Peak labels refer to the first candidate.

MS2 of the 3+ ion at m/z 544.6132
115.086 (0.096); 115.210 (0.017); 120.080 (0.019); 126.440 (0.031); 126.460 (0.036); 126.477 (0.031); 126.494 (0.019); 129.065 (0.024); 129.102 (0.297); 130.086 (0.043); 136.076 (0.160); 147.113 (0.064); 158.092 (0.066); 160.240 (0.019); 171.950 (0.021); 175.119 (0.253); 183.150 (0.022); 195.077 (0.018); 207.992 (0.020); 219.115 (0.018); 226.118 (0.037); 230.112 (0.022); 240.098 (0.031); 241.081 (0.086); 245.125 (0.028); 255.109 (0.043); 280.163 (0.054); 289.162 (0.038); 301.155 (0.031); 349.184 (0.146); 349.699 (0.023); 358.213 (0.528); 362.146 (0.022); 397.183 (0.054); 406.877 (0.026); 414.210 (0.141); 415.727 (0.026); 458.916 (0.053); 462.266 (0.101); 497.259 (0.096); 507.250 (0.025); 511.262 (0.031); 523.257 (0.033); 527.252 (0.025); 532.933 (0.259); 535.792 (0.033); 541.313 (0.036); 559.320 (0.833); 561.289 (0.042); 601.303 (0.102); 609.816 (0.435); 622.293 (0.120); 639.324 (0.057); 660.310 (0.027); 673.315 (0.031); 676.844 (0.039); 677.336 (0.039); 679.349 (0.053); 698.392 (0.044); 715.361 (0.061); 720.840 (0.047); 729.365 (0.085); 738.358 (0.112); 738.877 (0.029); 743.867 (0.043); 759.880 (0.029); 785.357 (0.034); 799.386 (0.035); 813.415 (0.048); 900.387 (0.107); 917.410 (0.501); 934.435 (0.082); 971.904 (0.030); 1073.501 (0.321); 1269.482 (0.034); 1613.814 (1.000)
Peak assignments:
175.119  y(1)
349.184  y(3)
462.266  y(4)
559.320  y(5)
280.163  y(5) 2+
358.213  y(6) 2+
415.727  y(7) 2+
497.259  y(8) 2+
561.289  y(9) 2+
609.816  y(10) 2+
406.877  y(10) 3+
458.916  y(11) 3+
414.210  b(3)
511.262  b(4)
639.324  b(5)
917.410  b(7)
1073.501  b(8)
729.365  b(12) 2+
158.092  y(1)-NH3
245.125  y(2)-NH3
541.313  y(5)-H2O
698.392  y(6)-NH3
349.699  y(6)-NH3 2+
813.415  y(7)-NH3
601.303  y(10)-NH3 2+
679.349  y(11)-NH3 2+
743.867  y(12)-NH3 2+
240.098  b(2)-H2O
241.081  b(2)-NH3
397.183  b(3)-NH3
622.293  b(5)-NH3
785.357  b(6)-NH3
900.387  b(7)-NH3
676.844  b(11)-H2O 2+
677.336  b(11)-NH3 2+
720.840  b(12)-NH3 2+
230.112  a(2)
226.118  int. PQ
660.310  int. PQYDR
136.076  Imm-Y
Putative IDs:
- QERPQYDRPLSSR (very strong, 99%)
Mods: none | Matched intensity: 64% | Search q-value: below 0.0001 | Cleavage: one end was not made by the enzyme | Residues whose order the peaks leave open: Q1-E2

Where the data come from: The sample was prepared from Sordaria macrospora. Experimental condition: strain: R19027 (wild type); genotype: wild type; genome: PRJNA391581; material: mycelium; time: 7 days; medium: BMM liquid medium; method: trypsin digestion, pH 8. For digestion, trypsin was used.